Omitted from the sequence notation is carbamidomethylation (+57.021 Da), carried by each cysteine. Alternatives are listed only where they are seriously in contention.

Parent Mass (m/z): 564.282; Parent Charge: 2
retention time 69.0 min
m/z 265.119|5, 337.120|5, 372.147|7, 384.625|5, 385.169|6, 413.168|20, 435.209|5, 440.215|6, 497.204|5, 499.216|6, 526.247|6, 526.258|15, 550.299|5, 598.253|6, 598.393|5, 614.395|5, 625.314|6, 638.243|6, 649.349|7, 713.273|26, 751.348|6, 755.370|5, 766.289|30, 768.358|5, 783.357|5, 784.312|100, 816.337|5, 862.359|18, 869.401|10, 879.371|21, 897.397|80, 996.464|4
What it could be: {"NQEPEDALVL": "95%"}
Modified residues: none
Formula: C48H78N12O19
Bonds covered: 6 of 9
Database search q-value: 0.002
Source protein: Capsid and scaffold protein (A0A6M4B771)
Termini: one end was not made by the enzyme
Order not shown by the fragments: N1-E3, P4-E5
Interpreted peaks: 372.147 [b3]; 598.253 [b5]; 713.273 [b6]; 784.312 [b7]; 897.397 [b8]; 996.464 [b9]; 869.401 [a8]; 413.168 [int PEDA]

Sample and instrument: Digested with trypsin. Mass spectrometer: timsTOF HT.